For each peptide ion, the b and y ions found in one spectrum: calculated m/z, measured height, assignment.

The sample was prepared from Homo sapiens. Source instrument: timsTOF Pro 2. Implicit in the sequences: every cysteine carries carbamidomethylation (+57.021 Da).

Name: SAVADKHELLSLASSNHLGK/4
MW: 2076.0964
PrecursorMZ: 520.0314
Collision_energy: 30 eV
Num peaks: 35
204.134 39 y2
227.642 46 y4++
258.145 28 b3
317.218 30 y3
355.185 32 b7++
371.696 61 y7++
407.214 24 y8++
419.706 39 b8++
444.209 18 b5
454.277 53 y4
463.756 37 y9++
476.248 48 b9++
507.272 30 y10++
532.790 8 b10++
568.320 52 y5
572.304 17 b6
576.306 22 b11++
620.356 43 y12++
632.848 21 b12++
655.352 100 y6
668.367 35 b13++
709.363 8 b7
742.384 64 y7
753.407 8 y14++
812.420 19 b16++
813.421 32 y8
838.405 35 b8
926.505 17 y9
951.489 19 b9
995.539 25 y19++
1013.537 24 y10
1126.621 14 y11
1151.605 14 b11
1239.706 9 y12
1335.727 8 b13

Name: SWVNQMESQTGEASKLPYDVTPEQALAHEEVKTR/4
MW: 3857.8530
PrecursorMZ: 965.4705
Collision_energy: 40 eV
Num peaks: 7
274.119 76 b2
487.230 28 b4
541.801 54 y9++
746.329 74 b6
937.441 100 b17++
1042.026 22 y18++
1385.206 91 y25++

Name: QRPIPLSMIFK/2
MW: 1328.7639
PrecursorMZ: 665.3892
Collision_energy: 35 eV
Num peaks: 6
294.181 38 y2
625.338 73 y5
792.473 100 b7
835.475 31 y7
923.513 82 b8
1183.666 14 b10